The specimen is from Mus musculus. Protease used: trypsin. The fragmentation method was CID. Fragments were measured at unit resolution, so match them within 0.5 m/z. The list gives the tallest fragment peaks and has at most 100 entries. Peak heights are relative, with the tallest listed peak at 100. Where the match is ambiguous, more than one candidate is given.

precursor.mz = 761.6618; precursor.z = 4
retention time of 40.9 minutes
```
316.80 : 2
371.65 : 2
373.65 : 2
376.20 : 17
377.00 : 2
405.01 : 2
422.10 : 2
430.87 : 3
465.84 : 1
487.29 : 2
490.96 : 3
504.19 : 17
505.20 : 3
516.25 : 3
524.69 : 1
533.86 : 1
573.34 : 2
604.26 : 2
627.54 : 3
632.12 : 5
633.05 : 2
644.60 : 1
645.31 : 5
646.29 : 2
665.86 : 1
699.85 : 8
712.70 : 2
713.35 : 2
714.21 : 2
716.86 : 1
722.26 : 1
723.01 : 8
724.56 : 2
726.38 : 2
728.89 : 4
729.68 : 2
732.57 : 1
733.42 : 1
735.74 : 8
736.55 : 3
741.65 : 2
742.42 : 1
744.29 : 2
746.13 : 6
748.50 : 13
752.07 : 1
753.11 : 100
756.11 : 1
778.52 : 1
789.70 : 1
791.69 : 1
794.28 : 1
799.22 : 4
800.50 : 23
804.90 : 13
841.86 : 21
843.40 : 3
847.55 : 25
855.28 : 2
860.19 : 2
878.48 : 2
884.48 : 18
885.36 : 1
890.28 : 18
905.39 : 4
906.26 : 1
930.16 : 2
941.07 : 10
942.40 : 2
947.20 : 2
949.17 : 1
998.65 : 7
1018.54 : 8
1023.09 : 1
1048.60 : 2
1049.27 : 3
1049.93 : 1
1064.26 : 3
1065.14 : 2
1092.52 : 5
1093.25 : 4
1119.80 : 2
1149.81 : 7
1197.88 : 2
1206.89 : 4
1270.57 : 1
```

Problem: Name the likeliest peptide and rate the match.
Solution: (tmt)-SQAEPLSGNK(tmt)EPLADTSNNQQK(tmt) (confidence 99%)

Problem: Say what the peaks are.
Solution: 376.20 [y1] | 377.00 [y1 isotope] | 430.87 [y5^2] | 504.19 [y2] | 505.20 [y2 isotope] | 516.25 [b3] | 632.12 [y3] | 633.05 [y3 isotope] | 645.31 [b4] | 646.29 [b4 isotope] | 723.01 [y11^2] | 735.74 [b10^2] | 746.13 [y4] | 800.50 [b11^2 or y18^3] | 905.39 [b13^2] | 941.07 [b14^2] | 998.65 [b15^2] | 1049.27 [b16^2] | 1092.52 [b17^2] | 1149.81 [b18^2]

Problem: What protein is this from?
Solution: YLP motif-containing protein 1 (Ylpm1, D3YWX2), residues 853 to 874.

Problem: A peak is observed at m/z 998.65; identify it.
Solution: The ion observed at m/z 998.65 is b15^2. It represents the first 15 residues (SQAEPLSGNKEPLAD), charge 2+.